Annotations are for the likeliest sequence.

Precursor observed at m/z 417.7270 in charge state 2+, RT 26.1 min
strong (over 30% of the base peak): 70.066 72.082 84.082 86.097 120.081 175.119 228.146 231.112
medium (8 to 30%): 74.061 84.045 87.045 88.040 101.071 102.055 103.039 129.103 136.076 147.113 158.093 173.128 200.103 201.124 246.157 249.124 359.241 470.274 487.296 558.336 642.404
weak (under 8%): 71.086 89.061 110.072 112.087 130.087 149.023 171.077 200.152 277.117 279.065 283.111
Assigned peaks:
175.12,y(1)
246.16,y(2)
359.24,y(3)
487.30,y(4)
558.34,y(5)
277.12,b(2)
158.09,y(1)-NH3
228.15,y(2)-H2O
470.27,y(4)-NH3
102.06,a(1)
249.12,a(2)
200.10,int AQ
84.05,imm E-H2O
86.10,imm L/I
101.07,imm Q
112.09,imm R-NH3
120.08,imm F
Peptide: EFAQLAR, probability 98%
Modified residues: none
Chemical formula: C37H59N11O11
Calculated mass: 833.4396 Da
Precursor error: -0.1 ppm
Intensity explained: 54%
Bond coverage: 5 of 6
Taxon: Leishmania mexicana
Measured neutral mass: 833.439 Da

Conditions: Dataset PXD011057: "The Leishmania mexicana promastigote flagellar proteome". The analysed material came from Leishmania mexicana MHOM/GT/2001/U1103. Sample conditions: run type: fraction series; time: promastigote stage; material: deflagellated cell bodies; extract: detergent-soluble (1% octylglucoside supernatant); fraction: gel slice 3. Proteins were cut into peptides with trypsin. Instrument for these spectra: Q Exactive.